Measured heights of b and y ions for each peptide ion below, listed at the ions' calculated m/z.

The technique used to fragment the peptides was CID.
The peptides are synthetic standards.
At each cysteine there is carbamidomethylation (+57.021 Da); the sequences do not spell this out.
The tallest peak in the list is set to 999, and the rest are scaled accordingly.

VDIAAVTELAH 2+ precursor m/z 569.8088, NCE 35
215.103 | 84 b(2)
227.114 | 103 y(2)
285.648 | 1 y(5)(2+)
328.187 | 253 b(3)
335.182 | 1 y(6)(2+)
340.198 | 191 y(3)
370.701 | 7 y(7)(2+)
399.224 | 299 b(4)
406.219 | 2 y(8)(2+)
462.761 | 349 y(9)(2+)
469.241 | 401 y(4)
470.261 | 794 b(5)
520.275 | 8 y(10)(2+)
569.329 | 1 b(6)
570.288 | 2 y(5)
669.357 | 991 y(6)
670.377 | 444 b(7)
740.394 | 999 y(7)
799.420 | 105 b(8)
811.431 | 761 y(8)
912.504 | 90 b(9)
924.515 | 299 y(9)
983.541 | 78 b(10)
1039.542 | 47 y(10)

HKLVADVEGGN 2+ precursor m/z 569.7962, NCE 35
190.082 | 65 y(2)
247.104 | 276 y(3)
266.161 | 155 b(2)
275.179 | 4 b(5)(2+)
332.692 | 37 b(6)(2+)
376.146 | 331 y(4)
379.245 | 114 b(3)
382.227 | 70 b(7)(2+)
446.748 | 250 b(8)(2+)
475.215 | 760 y(5)
475.259 | 760 b(9)(2+)
478.314 | 653 b(4)
501.267 | 17 y(10)(2+)
503.769 | 609 b(10)(2+)
549.351 | 432 b(5)
590.242 | 163 y(6)
661.279 | 539 y(7)
664.378 | 693 b(6)
760.347 | 113 y(8)
763.446 | 986 b(7)
873.431 | 243 y(9)
892.489 | 999 b(8)
949.510 | 179 b(9)
1001.526 | 116 y(10)
1006.532 | 387 b(10)

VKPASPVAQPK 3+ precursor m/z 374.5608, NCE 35
114.589 | 1 b(2)(2+)
147.113 | 1 y(1)
163.115 | 1 b(3)(2+)
222.134 | 15 y(4)(2+)
228.171 | 52 b(2)
242.150 | 38 b(5)(2+)
244.166 | 25 y(2)
271.668 | 1 y(5)(2+)
290.676 | 265 b(6)(2+)
320.195 | 999 y(6)(2+)
325.223 | 18 b(3)
340.211 | 297 b(7)(2+)
363.711 | 27 y(7)(2+)
396.261 | 9 b(4)
399.229 | 1 y(8)(2+)
439.758 | 22 b(9)(2+)
443.261 | 488 y(4)
447.756 | 255 y(9)(2+)
483.293 | 192 b(5)
488.285 | 1 b(10)(2+)
511.803 | 42 y(10)(2+)
542.330 | 119 y(5)
580.345 | 19 b(6)
639.382 | 58 y(6)
679.414 | 9 b(7)
726.414 | 4 y(7)
750.451 | 2 b(8)
797.452 | 1 y(8)
878.509 | 1 b(9)

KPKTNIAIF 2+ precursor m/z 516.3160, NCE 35
166.086 | 68 y(1)
226.155 | 53 b(2)
228.152 | 10 b(4)(2+)
279.170 | 225 y(2)
285.174 | 3 b(5)(2+)
341.716 | 18 b(6)(2+)
350.207 | 14 y(3)
354.250 | 34 b(3)
377.235 | 207 b(7)(2+)
403.742 | 11 y(7)(2+)
433.777 | 999 b(8)(2+)
452.269 | 22 y(8)(2+)
455.298 | 14 b(4)
463.292 | 8 y(4)
569.341 | 16 b(5)
577.334 | 3 y(5)
678.382 | 7 y(6)
682.425 | 167 b(6)
753.462 | 551 b(7)
806.477 | 38 y(7)
866.546 | 121 b(8)
903.530 | 70 y(8)

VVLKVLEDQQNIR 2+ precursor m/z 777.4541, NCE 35
288.203 | 29 y(2)
312.228 | 49 b(3)
402.246 | 58 y(3)
440.323 | 93 b(4)
451.720 | 1 y(7)(2+)
508.262 | 2 y(8)(2+)
530.305 | 88 y(4)
539.392 | 341 b(5)
557.796 | 7 y(9)(2+)
621.844 | 199 y(10)(2+)
652.476 | 182 b(6)
658.363 | 712 y(5)
678.386 | 513 y(11)(2+)
690.398 | 15 b(12)(2+)
727.920 | 35 y(12)(2+)
773.390 | 39 y(6)
781.518 | 15 b(7)
896.545 | 316 b(8)
902.433 | 428 y(7)
1015.517 | 999 y(8)
1024.604 | 41 b(9)
1114.585 | 612 y(9)
1152.662 | 48 b(10)
1242.680 | 91 y(10)
1266.705 | 26 b(11)
1355.764 | 42 y(11)
1379.789 | 79 b(12)

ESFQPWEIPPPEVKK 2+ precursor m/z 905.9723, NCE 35
275.208 | 2 y(2)
364.150 | 8 b(3)
374.276 | 16 y(3)
454.284 | 2 y(8)(2+)
492.209 | 26 b(4)
503.319 | 5 y(4)
589.262 | 5 b(5)
600.372 | 24 y(5)
660.372 | 105 y(11)(2+)
697.424 | 93 y(6)
724.401 | 17 y(12)(2+)
775.341 | 22 b(6)
794.477 | 999 y(7)
797.935 | 25 y(13)(2+)
832.920 | 4 b(14)(2+)
841.451 | 58 y(14)(2+)
907.561 | 2 y(8)
1017.468 | 240 b(8)
1036.604 | 60 y(9)
1114.520 | 24 b(9)
1211.573 | 8 b(10)
1222.683 | 32 y(10)
1308.626 | 1 b(11)
1319.736 | 436 y(11)
1437.668 | 6 b(12)
1447.794 | 5 y(12)
1536.737 | 6 b(13)
1594.863 | 1 y(13)
1664.832 | 5 b(14)
1681.895 | 1 y(14)

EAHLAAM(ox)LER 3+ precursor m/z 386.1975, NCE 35
152.584 | 1 y(2)(2+)
169.577 | 2 b(3)(2+)
175.119 | 36 y(1)
201.087 | 3 b(2)
209.126 | 77 y(3)(2+)
226.119 | 2 b(4)(2+)
261.637 | 3 b(5)(2+)
282.644 | 320 y(4)(2+)
297.156 | 14 b(6)(2+)
304.162 | 233 y(2)
318.163 | 60 y(5)(2+)
353.681 | 14 y(6)(2+)
370.673 | 205 b(7)(2+)
410.223 | 7 y(7)(2+)
417.246 | 999 y(3)
427.215 | 32 b(8)(2+)
451.230 | 4 b(4)
478.753 | 6 y(8)(2+)
491.737 | 3 b(9)(2+)
522.267 | 22 b(5)
564.281 | 233 y(4)
593.304 | 31 b(6)
635.318 | 9 y(5)
706.355 | 1 y(6)
740.340 | 10 b(7)

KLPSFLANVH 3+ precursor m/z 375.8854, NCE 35
128.076 | 1 y(2)(2+)
156.077 | 39 y(1)
170.123 | 1 b(3)(2+)
185.098 | 16 y(3)(2+)
213.639 | 24 b(4)(2+)
220.616 | 102 y(4)(2+)
242.186 | 21 b(2)
255.145 | 26 y(2)
277.158 | 402 y(5)(2+)
287.173 | 29 b(5)(2+)
339.239 | 8 b(3)
343.715 | 774 b(6)(2+)
350.692 | 29 y(6)(2+)
369.188 | 172 y(3)
379.234 | 2 b(7)(2+)
394.208 | 6 y(7)(2+)
426.271 | 178 b(4)
436.255 | 25 b(8)(2+)
440.225 | 999 y(4)
442.735 | 60 y(8)(2+)
499.277 | 10 y(9)(2+)
553.309 | 137 y(5)
573.340 | 577 b(5)
686.424 | 80 b(6)
700.378 | 2 y(6)
757.461 | 1 b(7)
871.504 | 1 b(8)

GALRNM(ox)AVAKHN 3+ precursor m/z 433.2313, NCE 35
129.066 | 57 b(2)
133.061 | 83 y(1)
199.611 | 6 y(3)(2+)
199.629 | 6 b(4)(2+)
235.130 | 44 y(4)(2+)
242.150 | 17 b(3)
270.120 | 296 y(2)
284.664 | 253 y(5)(2+)
320.182 | 109 y(6)(2+)
330.168 | 139 b(6)(2+)
365.687 | 479 b(7)(2+)
393.700 | 91 y(7)(2+)
398.215 | 215 y(3)
398.251 | 215 b(4)
415.221 | 580 b(8)(2+)
450.721 | 170 y(8)(2+)
450.740 | 170 b(9)(2+)
469.252 | 999 y(4)
512.294 | 97 b(5)
528.772 | 183 y(9)(2+)
568.320 | 417 y(5)
583.317 | 300 b(11)(2+)
585.314 | 636 y(10)(2+)
620.833 | 20 y(11)(2+)
639.357 | 159 y(6)
659.329 | 75 b(6)
730.366 | 226 b(7)
786.393 | 7 y(7)
829.435 | 15 b(8)
900.436 | 35 y(8)
900.472 | 35 b(9)
1028.567 | 29 b(10)

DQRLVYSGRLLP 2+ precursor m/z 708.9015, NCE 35
229.155 | 1 y(2)
244.093 | 1 b(2)
342.239 | 1 y(3)
388.208 | 1 b(6)(2+)
400.194 | 5 b(3)
460.235 | 1 b(8)(2+)
498.340 | 2 y(4)
509.308 | 1 y(9)(2+)
513.278 | 2 b(4)
538.286 | 17 b(9)(2+)
555.361 | 4 y(5)
587.359 | 12 y(10)(2+)
594.828 | 17 b(10)(2+)
612.346 | 6 b(5)
642.393 | 55 y(6)
651.370 | 999 b(11)(2+)
651.388 | 999 y(11)(2+)
775.410 | 4 b(6)
805.457 | 13 y(7)
862.442 | 3 b(7)
904.525 | 10 y(8)
919.463 | 2 b(8)
1017.609 | 22 y(9)
1075.564 | 1 b(9)
1173.710 | 1 y(10)
1188.648 | 1 b(10)
1301.732 | 1 b(11)
1301.769 | 1 y(11)